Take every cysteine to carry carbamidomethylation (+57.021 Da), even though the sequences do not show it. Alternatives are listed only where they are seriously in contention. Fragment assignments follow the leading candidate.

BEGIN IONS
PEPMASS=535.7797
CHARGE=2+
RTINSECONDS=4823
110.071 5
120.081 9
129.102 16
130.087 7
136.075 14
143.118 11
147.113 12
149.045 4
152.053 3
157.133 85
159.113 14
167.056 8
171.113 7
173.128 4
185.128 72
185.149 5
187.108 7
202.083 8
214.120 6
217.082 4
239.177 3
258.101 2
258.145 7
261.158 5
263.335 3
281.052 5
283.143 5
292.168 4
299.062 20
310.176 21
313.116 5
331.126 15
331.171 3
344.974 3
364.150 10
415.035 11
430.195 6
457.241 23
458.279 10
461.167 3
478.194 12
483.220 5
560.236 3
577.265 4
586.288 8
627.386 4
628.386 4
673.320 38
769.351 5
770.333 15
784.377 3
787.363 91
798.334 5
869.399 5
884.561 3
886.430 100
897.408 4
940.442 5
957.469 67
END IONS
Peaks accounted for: y1 (147.113) | y2 (310.176) | y3 (457.241) | y4 (586.288) | y5 (673.320) | y6 (787.363) | y7 (886.430) | y8 (957.469) | b2 (185.128) | y1-H2O (129.102) | y1-NH3 (130.087) | y2-H2O (292.168) | y6-H2O (769.351) | y6-NH3 (770.333) | y7-NH3 (869.399) | y8-NH3 (940.442) | a2 (157.133) | int(AV-CO) (143.118) | int(AV) (171.113) | int(NS) (202.083) | int(VN) (214.120) | int(SE) (217.082) | int(NSE-H2O) (313.116) | int(NSE) (331.126) | int(SEF) (364.150) | int(VNSE) (430.195) | int(NSEF) (478.194) | immonium F (120.081) | immonium Y (136.075)
Proposed sequence: LAVNSEFYK
Confidence: 99%
Modified residues: none | Elemental formula: C50H75N11O15 | Theoretical neutral mass: 1069.5444 Da | Matched intensity: 80% | Backbone bonds with an ion: 8 of 8 | Protein match: Mitochondrial COX1 translation regulator PET309 (PET309, P32522) | Protein positions: 556-564 | Organism: Saccharomyces cerevisiae

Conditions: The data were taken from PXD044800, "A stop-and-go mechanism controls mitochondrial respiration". Source species: Saccharomyces cerevisiae. Sample conditions: material: mitochondria. The protease used was trypsin. Source instrument: Orbitrap Exploris 480.